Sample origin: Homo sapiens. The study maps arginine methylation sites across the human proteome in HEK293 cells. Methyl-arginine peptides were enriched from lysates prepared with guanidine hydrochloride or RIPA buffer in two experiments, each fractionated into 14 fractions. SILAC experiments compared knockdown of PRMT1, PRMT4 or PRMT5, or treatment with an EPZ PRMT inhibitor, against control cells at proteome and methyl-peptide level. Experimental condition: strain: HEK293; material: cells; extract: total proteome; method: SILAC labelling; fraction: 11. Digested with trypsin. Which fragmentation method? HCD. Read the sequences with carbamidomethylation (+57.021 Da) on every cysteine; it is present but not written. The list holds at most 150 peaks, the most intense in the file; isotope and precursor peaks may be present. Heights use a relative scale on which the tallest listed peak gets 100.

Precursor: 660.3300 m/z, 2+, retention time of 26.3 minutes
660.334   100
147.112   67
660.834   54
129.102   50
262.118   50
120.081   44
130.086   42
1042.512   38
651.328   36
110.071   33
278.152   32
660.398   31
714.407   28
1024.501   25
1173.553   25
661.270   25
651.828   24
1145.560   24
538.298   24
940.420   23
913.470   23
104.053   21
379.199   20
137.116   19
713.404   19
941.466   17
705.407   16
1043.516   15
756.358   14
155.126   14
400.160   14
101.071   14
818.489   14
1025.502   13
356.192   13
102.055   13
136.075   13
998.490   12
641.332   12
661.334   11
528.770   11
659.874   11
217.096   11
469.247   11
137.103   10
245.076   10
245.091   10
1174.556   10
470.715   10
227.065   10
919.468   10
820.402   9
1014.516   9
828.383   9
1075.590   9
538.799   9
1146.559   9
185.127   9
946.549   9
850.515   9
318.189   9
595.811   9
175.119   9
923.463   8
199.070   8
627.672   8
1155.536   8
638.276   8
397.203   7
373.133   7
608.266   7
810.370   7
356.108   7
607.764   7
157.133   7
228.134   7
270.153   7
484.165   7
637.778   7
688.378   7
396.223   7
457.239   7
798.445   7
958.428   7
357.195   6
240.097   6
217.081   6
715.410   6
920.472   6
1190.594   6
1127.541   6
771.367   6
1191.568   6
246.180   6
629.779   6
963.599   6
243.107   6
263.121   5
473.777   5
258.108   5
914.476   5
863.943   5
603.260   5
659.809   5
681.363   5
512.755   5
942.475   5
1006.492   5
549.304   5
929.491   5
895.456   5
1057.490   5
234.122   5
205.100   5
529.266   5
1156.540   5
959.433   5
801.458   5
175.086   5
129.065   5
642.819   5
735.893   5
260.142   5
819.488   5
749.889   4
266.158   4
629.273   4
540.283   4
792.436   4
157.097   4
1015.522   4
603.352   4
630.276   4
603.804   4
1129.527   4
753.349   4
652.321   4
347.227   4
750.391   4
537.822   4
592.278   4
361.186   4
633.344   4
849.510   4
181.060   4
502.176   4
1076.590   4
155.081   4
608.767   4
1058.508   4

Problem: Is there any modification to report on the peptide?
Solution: No, none to report.

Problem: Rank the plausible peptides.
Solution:
1. EDEQIRGITMK [99%]

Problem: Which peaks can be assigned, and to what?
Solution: 147.112 y1 | 278.152 y2 | 379.199 y3 | 549.304 y5 | 705.407 y6 | 818.489 y7 | 946.549 y8 | 473.777 y8++ | 1075.590 y9 | 538.298 y9++ | 595.811 y10++ | 245.076 b2 | 502.176 b4 | 771.367 b6 | 828.383 b7 | 941.466 b8 | 1042.512 b9 | 1173.553 b10 | 129.102 y1-H2O | 130.086 y1-NH3 | 260.142 y2-H2O | 361.186 y3-H2O | 688.378 y6-NH3 | 801.458 y7-NH3 | 227.065 b2-H2O | 356.108 b3-H2O | 484.165 b4-H2O | 753.349 b6-H2O | 810.370 b7-H2O | 923.463 b8-H2O | 1024.501 b9-H2O | 512.755 b9-H2O++ | 1155.536 b10-H2O | 102.055 a1 | 217.081 a2 | 913.470 a8 | 1014.516 a9 | 1145.560 a10 | 651.328 precursor-H2O++ | 660.334 precursor++ | 240.097 internal EQ-H2O | 258.108 internal EQ | 373.133 internal DEQ | 101.071 imm. Q | 104.053 imm. M | 538.799 y9++ isotope | 651.828 precursor-H2O++ isotope | 660.834 precursor++ isotope | 661.334 precursor++ 2nd isotope | 819.488 y7 isotope | 914.476 a8 isotope | 942.475 b8 isotope | 1015.522 a9 isotope | 1025.502 b9-H2O isotope | 1043.516 b9 isotope | 1076.590 y9 isotope | 1146.559 a10 isotope | 1156.540 b10-H2O isotope | 1174.556 b10 isotope